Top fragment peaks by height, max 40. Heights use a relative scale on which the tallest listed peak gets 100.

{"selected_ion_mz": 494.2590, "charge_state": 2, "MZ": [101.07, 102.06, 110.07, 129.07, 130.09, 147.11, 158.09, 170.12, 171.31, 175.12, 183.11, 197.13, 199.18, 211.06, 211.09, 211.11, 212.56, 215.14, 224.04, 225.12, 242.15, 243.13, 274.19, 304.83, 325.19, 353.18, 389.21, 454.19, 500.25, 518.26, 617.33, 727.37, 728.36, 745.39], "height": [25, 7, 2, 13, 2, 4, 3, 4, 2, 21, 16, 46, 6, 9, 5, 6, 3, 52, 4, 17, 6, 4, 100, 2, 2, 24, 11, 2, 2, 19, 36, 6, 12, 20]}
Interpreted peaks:
- y1 +R, 175.12
- y2 +V, 274.19
- y3 +D, 389.21
- y4 +E, 518.26
- y5 +V, 617.33
- y6 +Q, 745.39
- b2 +EI, 243.13
- y1-NH3, 158.09
- y4-H2O, 500.25
- y6-H2O, 727.37
- y6-NH3, 728.36
- b2-H2O, 225.12
- b3-H2O, 353.18
- a1, 102.06
- a2, 215.14
- internal IQ, 242.15
- imm(Q), 101.07
Possible identities:
1. EIQVEDVR: firm, 99%
Cleavages seen: 6 of 7 | Protein: Cell division protein FtsA (ftsA, P28264) | Observed mass: 986.503 Da | Residues whose order the peaks leave open: E1-I2

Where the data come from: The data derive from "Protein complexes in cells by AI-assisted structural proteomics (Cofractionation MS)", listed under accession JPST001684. Sample species: Bacillus subtilis subsp. subtilis str. 168. Experimental condition: strain: 168. Digestion protease: trypsin. What were the spectra measured on? Q Exactive.